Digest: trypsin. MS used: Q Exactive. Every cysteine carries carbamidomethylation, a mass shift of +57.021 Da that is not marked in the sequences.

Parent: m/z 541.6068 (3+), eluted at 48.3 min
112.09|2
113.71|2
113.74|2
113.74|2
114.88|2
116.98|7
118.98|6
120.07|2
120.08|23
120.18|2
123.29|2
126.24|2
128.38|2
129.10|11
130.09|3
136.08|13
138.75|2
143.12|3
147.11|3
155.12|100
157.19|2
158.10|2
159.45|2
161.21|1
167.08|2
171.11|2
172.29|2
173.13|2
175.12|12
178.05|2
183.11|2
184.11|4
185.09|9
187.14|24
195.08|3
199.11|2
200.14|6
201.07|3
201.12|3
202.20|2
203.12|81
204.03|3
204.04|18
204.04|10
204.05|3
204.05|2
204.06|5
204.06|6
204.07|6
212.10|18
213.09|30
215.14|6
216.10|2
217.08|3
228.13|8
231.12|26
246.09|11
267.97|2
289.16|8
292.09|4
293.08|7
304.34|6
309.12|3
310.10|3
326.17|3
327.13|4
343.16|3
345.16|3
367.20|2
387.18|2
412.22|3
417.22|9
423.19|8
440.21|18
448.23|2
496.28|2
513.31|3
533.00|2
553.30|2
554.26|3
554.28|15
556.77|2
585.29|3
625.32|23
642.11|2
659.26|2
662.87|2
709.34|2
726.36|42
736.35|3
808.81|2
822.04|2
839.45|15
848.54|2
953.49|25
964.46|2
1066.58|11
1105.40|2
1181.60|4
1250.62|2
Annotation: 112.09 imm R-NH3; 175.12 y1; 203.12 a2; 231.12 b2; 289.16 y2; 326.17 internal-PDL; 327.13 internal-NPD; 343.16 internal-DLN; 345.16 b3; 417.22 y3; 440.21 internal-NPDL; 553.30 internal-PDLNI; 554.28 y4; 625.32 y5; 709.34 y6-NH3; 726.36 y6; 839.45 y7; 953.49 y8; 1066.58 y9; 1181.60 y10
Assignment: VMNPDLNITAHQNR
Confidence: 99%
PTMs: none
Calculated mass: 1621.7995 Da
Precursor error: -0.6 ppm
Explained intensity: 40%
Cleavages seen: 12 of 13
Order taken from the database: V1-M2